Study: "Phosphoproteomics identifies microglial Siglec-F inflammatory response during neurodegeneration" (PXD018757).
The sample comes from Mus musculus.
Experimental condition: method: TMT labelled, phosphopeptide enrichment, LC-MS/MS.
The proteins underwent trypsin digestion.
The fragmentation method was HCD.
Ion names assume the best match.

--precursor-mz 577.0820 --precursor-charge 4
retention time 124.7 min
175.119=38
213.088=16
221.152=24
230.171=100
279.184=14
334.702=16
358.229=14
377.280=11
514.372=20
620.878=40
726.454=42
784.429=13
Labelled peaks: y1 (175.119) | cleaved tag (230.171) | b1 (358.229) | y4 (514.372) | y6 (726.454)
Possible peptides:
#1 (tmt)-QIS(ph)QDVK(tmt)LEPDILLR (confidence 0.90)
Calculated mass: 2304.2860 Da
Precursor error: +5.6 ppm
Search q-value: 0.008
Taxon: Mus musculus
Residues whose order the peaks leave open: I2-E9, P10-D11